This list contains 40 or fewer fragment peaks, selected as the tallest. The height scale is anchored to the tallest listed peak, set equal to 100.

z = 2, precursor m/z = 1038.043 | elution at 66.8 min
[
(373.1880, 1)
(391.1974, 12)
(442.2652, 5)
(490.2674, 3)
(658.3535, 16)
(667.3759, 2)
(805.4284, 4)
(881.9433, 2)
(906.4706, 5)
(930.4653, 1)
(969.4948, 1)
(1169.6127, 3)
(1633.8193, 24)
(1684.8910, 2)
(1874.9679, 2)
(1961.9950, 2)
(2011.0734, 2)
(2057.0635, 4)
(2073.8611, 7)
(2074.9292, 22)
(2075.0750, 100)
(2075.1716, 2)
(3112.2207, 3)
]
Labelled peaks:
y3: 391.1974
y4: 490.2674
y6: 658.3535
y7: 805.4284
y8: 906.4706
y15: 1633.8193
y17: 1874.9679
y18: 1961.9950
b4: 442.2652
b6: 667.3759
b9: 969.4948
b11: 1169.6127
b16: 1684.8910
y3-H2O: 373.1880
p: 2075.0750
What it could be:
1) ISLQPQSSQTVTFPAVPM[Oxidation]K 0.99
PTMs: oxidation on M18 | Molecular formula: C92H151N23O29S | Share of listed intensity explained: 81% | Backbone bonds with an ion: 10 of 18 | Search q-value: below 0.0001 | Observed mass: 2074.071 Da | Residues whose order the peaks leave open: L3-Q4, P5-Q6, S7-Q9, T10-V11, P14-A15, P17-K19

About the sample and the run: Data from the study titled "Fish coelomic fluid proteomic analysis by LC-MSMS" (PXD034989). Digestion of the proteins employed trypsin. Run on timsTOF Pro.